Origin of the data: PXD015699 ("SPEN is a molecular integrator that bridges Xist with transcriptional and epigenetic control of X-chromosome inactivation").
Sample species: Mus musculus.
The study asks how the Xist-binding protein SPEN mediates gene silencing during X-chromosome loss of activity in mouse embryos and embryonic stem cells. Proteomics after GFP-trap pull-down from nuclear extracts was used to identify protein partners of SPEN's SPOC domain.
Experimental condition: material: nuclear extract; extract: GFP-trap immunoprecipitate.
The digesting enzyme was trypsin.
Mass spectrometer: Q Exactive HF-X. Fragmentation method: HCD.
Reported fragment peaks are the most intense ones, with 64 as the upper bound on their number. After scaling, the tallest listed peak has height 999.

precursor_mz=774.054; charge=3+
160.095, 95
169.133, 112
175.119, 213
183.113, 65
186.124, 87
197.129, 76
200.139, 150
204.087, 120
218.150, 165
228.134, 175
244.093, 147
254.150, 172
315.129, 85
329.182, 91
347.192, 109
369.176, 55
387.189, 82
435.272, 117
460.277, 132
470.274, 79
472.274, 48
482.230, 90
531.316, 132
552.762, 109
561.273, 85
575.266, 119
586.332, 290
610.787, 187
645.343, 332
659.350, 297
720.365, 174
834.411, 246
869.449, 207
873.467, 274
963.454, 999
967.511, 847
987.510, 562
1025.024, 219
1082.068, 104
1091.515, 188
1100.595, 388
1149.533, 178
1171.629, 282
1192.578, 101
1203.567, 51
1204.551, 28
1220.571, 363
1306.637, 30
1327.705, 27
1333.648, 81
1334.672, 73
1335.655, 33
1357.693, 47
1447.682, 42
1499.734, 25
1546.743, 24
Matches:
  LRAESYNEWALNVNEALEAK: 0.99
Mods: none | Elemental formula: C102H158N28O34 | Cleavages seen: 12 of 19 | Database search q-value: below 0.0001 | Source protein: Lysine-specific demethylase 5B (Kdm5b, Q80Y84) | Position in protein: 750-769 | Taxon: Mus musculus | Neutral mass: 2319.140 Da
Matched peaks: 200.139 y2-H2O | 218.150 y2 | 228.134 internal LN | 244.093 internal NE | 315.129 internal NEA | 329.182 y3-H2O | 347.192 y3 | 460.277 y4 | 470.274 b4 | 482.230 b8^2+ | 531.316 y5 | 575.266 b9^2+ | 610.787 b10^2+ | 720.365 b6 | 834.411 b7 | 873.467 y8 | 963.454 b8 | 987.510 y9 | 1100.595 y10 | 1149.533 b9 | 1171.629 y11 | 1192.578 a10 | 1220.571 b10 | 1333.648 b11 | 1357.693 y12 | 1447.682 b12